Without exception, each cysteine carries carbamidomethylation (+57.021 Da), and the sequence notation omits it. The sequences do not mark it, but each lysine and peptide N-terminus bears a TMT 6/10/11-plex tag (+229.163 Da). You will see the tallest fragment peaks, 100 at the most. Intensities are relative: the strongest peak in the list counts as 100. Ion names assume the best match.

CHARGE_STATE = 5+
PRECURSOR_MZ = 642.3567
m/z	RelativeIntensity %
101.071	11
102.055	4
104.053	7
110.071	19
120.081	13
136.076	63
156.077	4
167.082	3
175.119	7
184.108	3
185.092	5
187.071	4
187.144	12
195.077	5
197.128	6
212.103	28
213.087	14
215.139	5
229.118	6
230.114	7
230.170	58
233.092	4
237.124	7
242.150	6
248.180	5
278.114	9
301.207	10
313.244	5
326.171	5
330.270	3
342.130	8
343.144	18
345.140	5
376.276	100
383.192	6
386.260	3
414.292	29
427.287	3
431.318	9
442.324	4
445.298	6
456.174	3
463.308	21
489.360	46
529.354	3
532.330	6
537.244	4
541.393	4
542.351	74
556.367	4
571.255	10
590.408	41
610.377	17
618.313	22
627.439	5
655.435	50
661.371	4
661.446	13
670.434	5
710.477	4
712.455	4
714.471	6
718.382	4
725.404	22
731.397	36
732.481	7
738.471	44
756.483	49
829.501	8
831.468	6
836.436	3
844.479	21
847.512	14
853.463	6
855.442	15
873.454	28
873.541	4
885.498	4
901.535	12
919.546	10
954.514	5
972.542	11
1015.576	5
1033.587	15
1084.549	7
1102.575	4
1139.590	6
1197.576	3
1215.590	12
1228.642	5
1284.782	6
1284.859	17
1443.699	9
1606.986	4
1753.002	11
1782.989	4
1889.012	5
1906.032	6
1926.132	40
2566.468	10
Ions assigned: 101.071 immonium Q, 102.055 immonium E, 104.053 immonium M, 136.076 immonium Y, 184.108 internal NP-CO, 185.092 internal PD-CO, 187.071 internal DA, 187.144 internal LT-CO, 197.128 internal LT-H2O, 212.103 internal NP, 213.087 internal PD, 215.139 internal LT, 229.118 internal ID, 230.170 whole tag, 242.150 internal IQ, 278.114 internal YN, 301.207 b1, 342.130 internal PDE, 343.144 internal PNM, 376.276 y1, 414.292 b2, 427.287 internal SK-H2O, 445.298 internal SK, 456.174 internal NPDE, 489.360 y2, 532.330 internal SSK, 542.351 b3, 571.255 internal PNMID, 590.408 y3, 627.439 a4, 655.435 b4, 661.371 internal ESSK, 661.446 y4, 714.471 y5-H2O, 732.481 y5, 738.471 b5-H2O, 756.483 b5, 829.501 y6-H2O, 847.512 y6, 873.454 internal PDESSK, 901.535 b6-H2O, 919.546 b6, 1015.576 b7-H2O, 1033.587 b7, 1228.642 b9-NH3, 1889.012 b13-NH3, 1906.032 b13
Match: AIQLTYNPDESSKPNMIDAATLK, very strong
Modifications: only the fixed ones
Chemical formula: C133[13C]12H238N31[15N]3O44S
Monoisotopic mass: 3206.7466 Da
Bonds covered: 14 of 22
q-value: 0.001
Protein: Fibrinogen gamma chain (FGG, P02679)
Organism: Homo sapiens
Precursor neutral mass: 3206.747 Da
Order not shown by the fragments: P8-K13, P14-I17

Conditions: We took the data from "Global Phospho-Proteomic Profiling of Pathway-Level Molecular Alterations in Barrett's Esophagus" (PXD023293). The origin of the sample is Homo sapiens. Recorded for this sample: material: esophageal biopsy; multiplexed: Barrett's esophagus, paired adjacent normal and non-Barrett's control biopsies. Digestion enzyme: trypsin. The measurements were made on Q Exactive HF-X. Charge deconvolution was applied to those fragments whose charge was readable.